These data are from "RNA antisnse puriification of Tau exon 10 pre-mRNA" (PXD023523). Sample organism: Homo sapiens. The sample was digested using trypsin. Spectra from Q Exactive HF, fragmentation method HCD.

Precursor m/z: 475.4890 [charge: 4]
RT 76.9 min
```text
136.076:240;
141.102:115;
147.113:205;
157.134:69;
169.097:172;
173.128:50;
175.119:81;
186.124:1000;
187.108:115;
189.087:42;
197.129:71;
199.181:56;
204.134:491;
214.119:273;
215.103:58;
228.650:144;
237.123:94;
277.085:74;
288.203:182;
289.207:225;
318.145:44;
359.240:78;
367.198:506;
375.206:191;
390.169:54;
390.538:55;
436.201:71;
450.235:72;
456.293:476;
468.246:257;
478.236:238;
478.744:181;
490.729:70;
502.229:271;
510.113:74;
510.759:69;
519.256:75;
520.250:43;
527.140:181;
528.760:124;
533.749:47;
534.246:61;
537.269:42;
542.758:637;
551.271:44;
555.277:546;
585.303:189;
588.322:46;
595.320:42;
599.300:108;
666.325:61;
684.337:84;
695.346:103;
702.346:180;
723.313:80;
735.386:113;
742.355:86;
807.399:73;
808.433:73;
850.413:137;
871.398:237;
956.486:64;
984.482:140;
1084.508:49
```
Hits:
1. NVTKDHIM[Oxidation]EIFSTYGK (prob. 99%)
Formula: C84H131N21O27S; Error: +1.3 ppm; Explained intensity: 54%; Cleavages seen: 11 of 15; From protein: RNA-binding protein with serine-rich domain 1 (RNPS1, Q15287); Protein positions: 171-186; Species: Homo sapiens; Measured neutral mass: 1897.927 Da; Order taken from the database: N1-V2, T3-H6
Peak labels:
| m/z | ion |
|---|---|
| 147.11 | y1 |
| 204.13 | y2 |
| 367.20 | y3 |
| 468.25 | y4 |
| 555.28 | y5 |
| 702.35 | y6 |
| 214.12 | b2 |
| 695.35 | b6 |
| 808.43 | b7 |
| 478.24 | b8++ |
| 1084.51 | b9 |
| 542.76 | b9++ |
| 599.30 | b10++ |
| 187.11 | y2-NH3 |
| 450.24 | y4-H2O |
| 537.27 | y5-H2O |
| 684.34 | y6-H2O |
| 533.75 | b9-H2O++ |
| 534.25 | b9-NH3++ |
| 186.12 | a2 |
| 189.09 | int. ST |
| 277.09 | int. M[Oxidation]E |
| 390.17 | int. IM[Oxidation]E |
| 136.08 | Imm-Y |